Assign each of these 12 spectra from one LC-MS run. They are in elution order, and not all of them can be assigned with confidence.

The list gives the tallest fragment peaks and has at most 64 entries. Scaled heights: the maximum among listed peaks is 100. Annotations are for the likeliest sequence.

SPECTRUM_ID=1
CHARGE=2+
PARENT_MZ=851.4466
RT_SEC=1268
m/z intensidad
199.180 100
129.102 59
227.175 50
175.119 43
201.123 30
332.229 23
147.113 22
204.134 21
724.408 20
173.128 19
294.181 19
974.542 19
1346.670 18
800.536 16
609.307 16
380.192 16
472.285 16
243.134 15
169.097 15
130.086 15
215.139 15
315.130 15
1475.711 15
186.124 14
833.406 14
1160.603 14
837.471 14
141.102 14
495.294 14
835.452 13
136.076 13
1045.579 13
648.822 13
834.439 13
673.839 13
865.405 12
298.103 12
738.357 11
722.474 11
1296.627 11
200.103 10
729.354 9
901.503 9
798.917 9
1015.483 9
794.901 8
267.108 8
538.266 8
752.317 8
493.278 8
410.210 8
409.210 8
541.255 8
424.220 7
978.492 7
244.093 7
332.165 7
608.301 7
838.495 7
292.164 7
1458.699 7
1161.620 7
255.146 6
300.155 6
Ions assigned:
* 147.113 = y1
* 332.229 = y2
* 495.294 = y3
* 974.542 = y7
* 1045.579 = y8
* 1160.603 = y9
* 1346.670 = y11
* 673.839 = y11²⁺
* 1475.711 = y12
* 738.357 = y12²⁺
* 794.901 = y13²⁺
* 227.175 = b2
* 865.405 = b8
* 978.492 = b9
* 129.102 = y1-H2O
* 130.086 = y1-NH3
* 729.354 = y12-H2O²⁺
* 199.180 = a2
* 215.139 = int(LT)
* 243.134 = int(LE)
* 300.155 = int(LEG)
* 136.076 = immonium Y
Proposed peptides: {"LLEGEDAHLTQYK[Carbamidomethyl]K": "moderate, 75%"}
Precursor neutral mass: 1700.879 Da

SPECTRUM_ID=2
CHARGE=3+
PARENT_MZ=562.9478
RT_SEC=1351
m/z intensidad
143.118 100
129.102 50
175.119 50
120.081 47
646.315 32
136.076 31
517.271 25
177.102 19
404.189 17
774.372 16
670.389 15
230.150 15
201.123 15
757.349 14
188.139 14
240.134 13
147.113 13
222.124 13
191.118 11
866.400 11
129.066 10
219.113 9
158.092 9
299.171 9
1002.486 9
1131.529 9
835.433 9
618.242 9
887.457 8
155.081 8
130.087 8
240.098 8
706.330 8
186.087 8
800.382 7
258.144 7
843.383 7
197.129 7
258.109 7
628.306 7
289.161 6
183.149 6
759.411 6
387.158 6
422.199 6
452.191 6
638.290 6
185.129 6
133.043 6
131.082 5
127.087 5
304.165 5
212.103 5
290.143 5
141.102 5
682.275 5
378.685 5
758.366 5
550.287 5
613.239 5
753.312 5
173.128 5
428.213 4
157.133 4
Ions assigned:
* 175.119 = y1
* 290.143 = y2
* 404.189 = y3
* 517.271 = y4
* 646.315 = y5
* 774.372 = y6
* 887.457 = y7
* 1002.486 = y8
* 1131.529 = y9
* 299.171 = b2
* 428.213 = b3
* 800.382 = b6
* 158.092 = y1-NH3
* 387.158 = y3-NH3
* 628.306 = y5-H2O
* 757.349 = y6-NH3
* 378.685 = y6-H2O²⁺
* 143.118 = a1
* 230.150 = int(EK-CO)
* 240.098 = int(QE-H2O)
* 240.134 = int(EK-H2O)
* 258.109 = int(QE)
* 258.144 = int(EK)
Proposed peptides: {"[Carbamidomethyl]-LQEKEDLQELNDR": "moderate, 75%"}
Precursor neutral mass: 1685.822 Da

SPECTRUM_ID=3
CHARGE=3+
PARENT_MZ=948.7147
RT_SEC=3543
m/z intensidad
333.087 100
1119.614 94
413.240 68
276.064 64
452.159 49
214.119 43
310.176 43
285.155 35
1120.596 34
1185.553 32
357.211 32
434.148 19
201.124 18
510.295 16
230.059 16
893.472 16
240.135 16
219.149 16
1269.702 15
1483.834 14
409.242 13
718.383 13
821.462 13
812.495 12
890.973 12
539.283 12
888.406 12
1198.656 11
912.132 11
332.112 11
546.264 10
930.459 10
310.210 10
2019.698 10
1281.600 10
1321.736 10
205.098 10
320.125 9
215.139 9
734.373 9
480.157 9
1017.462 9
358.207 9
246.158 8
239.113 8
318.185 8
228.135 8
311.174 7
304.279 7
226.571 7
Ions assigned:
* 310.176 = y2
* 409.242 = y3
* 510.295 = y4
* 1185.553 = y10
* 276.064 = b2
* 333.087 = b3
* 480.157 = b4
* 452.159 = a4
* 320.125 = int(DGF)
* 332.112 = int(SDE)
Proposed peptides: {"C[Carbamidomethyl]DGFLDC[Carbamidomethyl]SDESDEKAC[Carbamidomethyl]SDELTVYK at M+1": "high, 90%"}
Molecular formula: C115H175N29O49S3 | Taxon: Homo sapiens | Precursor neutral mass: 2843.122 Da (M+1 peak)

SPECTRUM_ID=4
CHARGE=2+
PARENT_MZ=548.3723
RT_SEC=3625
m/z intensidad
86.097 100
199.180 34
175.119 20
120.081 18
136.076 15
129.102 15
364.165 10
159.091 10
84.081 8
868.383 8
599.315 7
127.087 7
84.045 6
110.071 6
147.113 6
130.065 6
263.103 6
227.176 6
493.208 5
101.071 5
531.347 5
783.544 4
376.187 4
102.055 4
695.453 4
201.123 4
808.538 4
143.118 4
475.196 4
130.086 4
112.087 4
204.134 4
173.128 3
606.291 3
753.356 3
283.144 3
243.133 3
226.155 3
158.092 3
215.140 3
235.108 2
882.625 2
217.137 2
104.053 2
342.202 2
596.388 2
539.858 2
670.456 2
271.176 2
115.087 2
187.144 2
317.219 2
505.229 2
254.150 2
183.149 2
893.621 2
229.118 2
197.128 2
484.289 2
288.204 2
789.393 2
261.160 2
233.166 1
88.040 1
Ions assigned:
* 175.119 = y1
* 288.204 = y2
* 670.456 = y6
* 783.544 = y7
* 882.625 = y8
* 596.388 = b5
* 695.453 = b6
* 808.538 = b7
* 158.092 = y1-NH3
* 271.176 = y2-NH3
* 539.858 = precursor-NH3²⁺
* 86.097 = immonium L/I
* 112.087 = immonium R-NH3
Proposed peptides: {"[Carbamidomethyl]-RVLGLVLLR": "moderate, 70%"}
Precursor neutral mass: 1094.730 Da

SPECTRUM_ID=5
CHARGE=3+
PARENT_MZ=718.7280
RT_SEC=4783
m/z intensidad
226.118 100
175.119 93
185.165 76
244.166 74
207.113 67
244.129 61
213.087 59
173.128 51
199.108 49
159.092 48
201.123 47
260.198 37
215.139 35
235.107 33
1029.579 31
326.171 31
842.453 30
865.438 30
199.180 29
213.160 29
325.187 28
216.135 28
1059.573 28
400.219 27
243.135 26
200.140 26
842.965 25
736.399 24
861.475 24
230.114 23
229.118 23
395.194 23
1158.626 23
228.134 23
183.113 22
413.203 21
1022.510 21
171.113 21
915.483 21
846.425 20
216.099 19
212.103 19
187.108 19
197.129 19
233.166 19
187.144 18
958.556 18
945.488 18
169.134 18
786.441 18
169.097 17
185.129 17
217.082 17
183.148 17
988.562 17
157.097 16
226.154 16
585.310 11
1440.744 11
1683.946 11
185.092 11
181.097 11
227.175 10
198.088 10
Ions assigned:
* 244.166 = y2
* 958.556 = y9
* 1029.579 = y10
* 1158.626 = y11
* 842.453 = y16²⁺
* 157.097 = b1
* 244.129 = b2
* 400.219 = b4
* 226.154 = y2-H2O
* 226.118 = b2-H2O
* 325.187 = b3-H2O
* 865.438 = b9-H2O
* 216.135 = a2
* 228.134 = int(VGA)
* 326.171 = int(PDL)
* 413.203 = int(PDLS)
Proposed peptides: {"[Carbamidomethyl]-VSVGAPDLSLEASEGSIKLPK": "low, 40%"}
Precursor neutral mass: 2153.162 Da

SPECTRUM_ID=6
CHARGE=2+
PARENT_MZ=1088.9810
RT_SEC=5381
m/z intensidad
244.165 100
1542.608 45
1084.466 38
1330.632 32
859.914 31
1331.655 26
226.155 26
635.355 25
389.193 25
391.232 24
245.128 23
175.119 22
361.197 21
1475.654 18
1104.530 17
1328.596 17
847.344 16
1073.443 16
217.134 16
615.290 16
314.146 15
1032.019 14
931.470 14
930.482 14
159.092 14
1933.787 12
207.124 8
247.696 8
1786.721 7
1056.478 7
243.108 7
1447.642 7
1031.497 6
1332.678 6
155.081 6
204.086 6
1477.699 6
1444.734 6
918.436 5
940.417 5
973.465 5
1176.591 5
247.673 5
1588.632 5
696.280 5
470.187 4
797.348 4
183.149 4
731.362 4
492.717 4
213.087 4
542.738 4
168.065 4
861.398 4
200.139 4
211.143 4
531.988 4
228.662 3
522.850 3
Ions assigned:
* 244.165 = y2
* 391.232 = y3
* 635.355 = y5
* 1104.530 = y10
* 1330.632 = y12
* 859.914 = y16²⁺
* 847.344 = b8
* 1073.443 = b10
* 1542.608 = b15
* 1786.721 = b17
* 1933.787 = b18
* 226.155 = y2-H2O
* 155.081 = int(PG)
* 213.087 = int(DP)
* 217.134 = int(PF-CO)
* 245.128 = int(PF)
* 389.193 = int(PGPH)
* 470.187 = int(PGEGE)
* 615.290 = int(PGPHPE)
Proposed peptides: {"C[Pyro-carbamidomethyl]LSDPGPHPEPGEGEPFFPK": "very low, 35%"}
Precursor neutral mass: 2175.947 Da

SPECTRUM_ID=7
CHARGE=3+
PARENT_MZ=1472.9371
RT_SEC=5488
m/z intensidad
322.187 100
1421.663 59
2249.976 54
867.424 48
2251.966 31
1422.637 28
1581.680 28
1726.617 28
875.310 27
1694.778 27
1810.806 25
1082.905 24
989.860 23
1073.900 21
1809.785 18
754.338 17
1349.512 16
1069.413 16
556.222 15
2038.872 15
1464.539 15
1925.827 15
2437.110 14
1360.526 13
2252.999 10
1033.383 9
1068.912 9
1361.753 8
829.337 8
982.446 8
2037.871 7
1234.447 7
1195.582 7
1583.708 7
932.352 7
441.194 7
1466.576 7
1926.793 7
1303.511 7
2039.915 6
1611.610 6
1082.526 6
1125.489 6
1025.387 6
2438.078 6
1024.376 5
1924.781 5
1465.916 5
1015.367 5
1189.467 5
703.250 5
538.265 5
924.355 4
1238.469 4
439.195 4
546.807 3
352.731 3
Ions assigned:
* 322.187 = y2
* 538.265 = y4
* 754.338 = y6
* 867.424 = y7
* 982.446 = y8
* 1195.582 = y10
* 1421.663 = y12
* 1581.680 = y13
* 1694.778 = y14
* 1809.785 = y15
* 2037.871 = y17
* 2249.976 = y19
* 1125.489 = y19²⁺
* 703.250 = b7
* 875.310 = b9
* 1349.512 = b13
* 1464.539 = b14
* 1611.610 = b15
* 1726.617 = b16
* 932.352 = b17²⁺
* 989.860 = b18²⁺
* 1033.383 = b19²⁺
* 1082.905 = b20²⁺
* 1360.526 = b25²⁺
* 1925.827 = y33-NH3²⁺
* 1024.376 = b19-H2O²⁺
* 1073.900 = b20-H2O²⁺
* 1465.916 = precursor-H2O³⁺
* 439.195 = int(HDSV)
* 556.222 = int(PDIDD)
* 2038.872 = y17 iso1
Proposed peptides: {"DSDGDGRGDAC[Carbamidomethyl]KDDFDHDSVPDIDDIC[Carbamidomethyl]PENVDISETDFR at M+3": "very high, 99%"}
Molecular formula: C178H265N51O77S2 | Taxon: Homo sapiens | Precursor neutral mass: 4415.789 Da (M+3 peak)

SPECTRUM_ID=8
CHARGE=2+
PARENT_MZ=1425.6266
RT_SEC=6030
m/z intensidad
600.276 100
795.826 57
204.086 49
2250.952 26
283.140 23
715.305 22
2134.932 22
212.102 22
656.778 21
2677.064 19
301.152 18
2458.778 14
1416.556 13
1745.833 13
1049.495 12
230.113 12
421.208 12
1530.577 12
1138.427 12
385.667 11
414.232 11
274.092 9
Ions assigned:
* 600.276 = y4
* 715.305 = y5
* 795.826 = y11²⁺
* 230.113 = b3
* 301.152 = b4
* 414.232 = b5
* 2134.932 = b18
* 212.102 = b3-H2O
* 283.140 = b4-H2O
* 421.208 = int(IYSG)
Proposed peptides: {"AASAIYSGYIFDYDYYRDDFYDR at M+1": "high, 90%"}
Molecular formula: C133H173N29O42 | Taxon: Homo sapiens | Precursor neutral mass: 2849.239 Da (M+1 peak)

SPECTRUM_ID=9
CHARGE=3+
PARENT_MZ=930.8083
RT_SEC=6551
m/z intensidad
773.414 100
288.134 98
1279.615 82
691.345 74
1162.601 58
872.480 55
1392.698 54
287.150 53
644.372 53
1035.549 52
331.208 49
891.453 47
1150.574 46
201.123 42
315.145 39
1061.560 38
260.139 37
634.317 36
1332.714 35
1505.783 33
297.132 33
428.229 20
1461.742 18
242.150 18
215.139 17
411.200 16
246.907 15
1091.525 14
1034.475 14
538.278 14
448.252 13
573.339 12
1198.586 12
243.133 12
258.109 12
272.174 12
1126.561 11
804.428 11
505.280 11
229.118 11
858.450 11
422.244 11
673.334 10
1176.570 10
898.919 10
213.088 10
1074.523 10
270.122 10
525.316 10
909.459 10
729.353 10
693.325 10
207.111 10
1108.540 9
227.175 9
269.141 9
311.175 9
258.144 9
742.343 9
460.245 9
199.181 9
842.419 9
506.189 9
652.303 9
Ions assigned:
* 331.208 = y3
* 573.339 = y5
* 644.372 = y6
* 773.414 = y7
* 872.480 = y8
* 1035.549 = y9
* 1150.574 = y10
* 1279.615 = y11
* 1392.698 = y12
* 1505.783 = y13
* 315.145 = b2
* 428.229 = b3
* 297.132 = b2-H2O
* 411.200 = b3-NH3
* 538.278 = b4-H2O
* 909.459 = b8-NH3
* 287.150 = a2
* 199.181 = int(LL-CO)
* 201.123 = int(VE-CO)
* 215.139 = int(LE-CO)
* 227.175 = int(LL)
* 229.118 = int(VE)
* 242.150 = int(IQ)
* 243.133 = int(LE)
* 258.109 = int(QE)
Proposed peptides: {"QWIQGGKQETQLLEDYVEAIEGVR at M+1": "high, 95%"}
Molecular formula: C123H193N33O41 | Taxon: Homo sapiens | Precursor neutral mass: 2789.403 Da (M+1 peak)

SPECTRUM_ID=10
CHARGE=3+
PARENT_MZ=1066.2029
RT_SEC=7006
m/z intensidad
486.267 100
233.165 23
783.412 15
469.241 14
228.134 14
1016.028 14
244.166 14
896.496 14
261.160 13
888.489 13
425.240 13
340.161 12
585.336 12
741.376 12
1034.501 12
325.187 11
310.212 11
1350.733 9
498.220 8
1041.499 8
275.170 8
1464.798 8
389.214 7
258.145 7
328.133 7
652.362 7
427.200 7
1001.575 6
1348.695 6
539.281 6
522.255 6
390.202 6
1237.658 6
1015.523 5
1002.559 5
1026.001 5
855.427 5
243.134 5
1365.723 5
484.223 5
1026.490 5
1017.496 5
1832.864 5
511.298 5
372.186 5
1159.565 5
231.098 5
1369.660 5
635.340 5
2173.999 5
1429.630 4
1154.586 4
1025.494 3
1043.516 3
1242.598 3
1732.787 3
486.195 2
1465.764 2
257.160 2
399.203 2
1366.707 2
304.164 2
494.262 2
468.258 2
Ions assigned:
* 275.170 = y2
* 389.214 = y3
* 486.267 = y4
* 585.336 = y5
* 888.489 = y8
* 1001.575 = y9
* 1350.733 = y12
* 1043.516 = y18²⁺
* 228.134 = b2
* 325.187 = b3
* 652.362 = b6
* 257.160 = y2-H2O
* 258.145 = y2-NH3
* 372.186 = y3-NH3
* 468.258 = y4-H2O
* 469.241 = y4-NH3
* 1034.501 = y18-H2O²⁺
* 635.340 = b6-NH3
* 304.164 = int(GFV)
* 310.212 = int(PLV)
* 340.161 = int(PNQ)
* 425.240 = int(PLVD)
* 539.281 = int(PLVDN)
Proposed peptides: {"NLPLVDNIC[Carbamidomethyl]AYANSYHSYVIGFVVPNQK at M+1": "moderate, 75%", "NLPLVDNIC[Carbamidomethyl]AYAN[Deamidated]SYHSYVIGFVVPNQK": "very low, 5%", "NLPLVDN[Deamidated]IC[Carbamidomethyl]AYANSYHSYVIGFVVPNQK": "very low, 5%"}
Taxon: Homo sapiens | Precursor neutral mass: 3195.587 Da (M+1 peak)

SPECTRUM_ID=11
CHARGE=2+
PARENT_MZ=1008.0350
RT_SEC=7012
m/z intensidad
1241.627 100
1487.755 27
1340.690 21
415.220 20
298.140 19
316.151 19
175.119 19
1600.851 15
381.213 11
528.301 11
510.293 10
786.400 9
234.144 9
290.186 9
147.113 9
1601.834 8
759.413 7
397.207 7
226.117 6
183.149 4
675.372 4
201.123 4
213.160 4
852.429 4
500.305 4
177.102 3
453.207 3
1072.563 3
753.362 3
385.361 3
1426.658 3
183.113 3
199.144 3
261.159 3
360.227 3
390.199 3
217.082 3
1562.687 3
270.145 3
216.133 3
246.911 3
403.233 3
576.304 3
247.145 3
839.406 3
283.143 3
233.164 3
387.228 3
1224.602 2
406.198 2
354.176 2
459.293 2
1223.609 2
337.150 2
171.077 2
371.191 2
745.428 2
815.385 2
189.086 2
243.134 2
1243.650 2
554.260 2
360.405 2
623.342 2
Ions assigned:
* 175.119 = y1
* 403.233 = y3
* 759.413 = y6
* 1241.627 = y10
* 1340.690 = y11
* 1487.755 = y12
* 1600.851 = y13
* 217.082 = b2
* 316.151 = b3
* 415.220 = b4
* 528.301 = b5
* 675.372 = b6
* 1223.609 = y10-H2O
* 1224.602 = y10-NH3
* 298.140 = b3-H2O
* 397.207 = b4-H2O
* 510.293 = b5-H2O
* 189.086 = a2
* 500.305 = a5
* 183.113 = int(TV-H2O)
* 199.144 = int(VV)
* 201.123 = int(TV)
* 213.160 = int(VL)
* 226.117 = int(PQ)
* 233.164 = int(LF-CO)
* 247.145 = int(FV)
* 261.159 = int(LF)
* 354.176 = int(PQQ)
* 360.227 = int(VLF)
* 459.293 = int(VVLF)
* 554.260 = int(PQQEA)
Proposed peptides: {"N[Deamidated]TVVLFVPQQEAWVVER": "very high, 98%"}
Molecular formula: C93H143N23O27 | Error: +1.5 ppm | Taxon: Homo sapiens | Precursor neutral mass: 2014.055 Da

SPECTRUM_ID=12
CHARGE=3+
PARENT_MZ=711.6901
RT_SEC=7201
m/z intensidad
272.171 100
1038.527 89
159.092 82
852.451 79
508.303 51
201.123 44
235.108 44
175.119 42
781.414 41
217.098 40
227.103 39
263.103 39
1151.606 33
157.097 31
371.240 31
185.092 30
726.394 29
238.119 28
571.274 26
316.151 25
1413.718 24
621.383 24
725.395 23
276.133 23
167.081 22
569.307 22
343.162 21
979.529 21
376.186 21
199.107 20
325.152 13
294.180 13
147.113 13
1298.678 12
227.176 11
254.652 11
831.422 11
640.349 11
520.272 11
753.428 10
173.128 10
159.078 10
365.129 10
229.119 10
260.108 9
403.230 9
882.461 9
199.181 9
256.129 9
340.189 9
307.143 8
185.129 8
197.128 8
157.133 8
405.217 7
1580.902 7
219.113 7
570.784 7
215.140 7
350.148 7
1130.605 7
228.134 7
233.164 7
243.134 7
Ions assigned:
* 175.119 = y1
* 272.171 = y2
* 371.240 = y3
* 508.303 = y4
* 254.652 = y4²⁺
* 621.383 = y5
* 781.414 = y6
* 852.451 = y7
* 1038.527 = y8
* 1151.606 = y9
* 1298.678 = y10
* 1413.718 = y11
* 263.103 = b2
* 235.108 = a2
* 157.097 = int(PS-CO)
* 167.081 = int(PS-H2O)
* 173.128 = int(SL-CO)
* 185.092 = int(PS)
* 197.128 = int(VP)
* 201.123 = int(SL)
* 229.119 = int(LD)
* 238.119 = int(PSA-H2O)
* 256.129 = int(PSA)
* 316.151 = int(SLD)
* 343.162 = int(PSAS)
* 376.186 = int(LDF)
* 571.274 = int(PSASLD)
* 159.092 = immonium W
Proposed peptides: {"FDPSASLDFLWAC[Carbamidomethyl]IHVPR at M+2": "very high, 99%"}
Molecular formula: C99H143N25O26S | Taxon: Homo sapiens | Precursor neutral mass: 2132.048 Da (M+2 peak)

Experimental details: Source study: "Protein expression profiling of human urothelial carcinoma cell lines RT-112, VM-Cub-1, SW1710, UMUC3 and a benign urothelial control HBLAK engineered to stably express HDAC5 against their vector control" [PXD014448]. Sample origin: Homo sapiens. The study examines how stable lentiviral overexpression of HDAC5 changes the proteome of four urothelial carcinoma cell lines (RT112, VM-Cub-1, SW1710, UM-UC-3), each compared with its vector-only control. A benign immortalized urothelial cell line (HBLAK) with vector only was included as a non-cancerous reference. The sample: strain: HBLAK; material: cultured cells; genotype: empty vector control; health: benign urothelial; medium: CnT-Prime epithelial culture medium. The proteins underwent trypsin digestion. The fragmentation method was HCD, and the measurements were made on Q Exactive.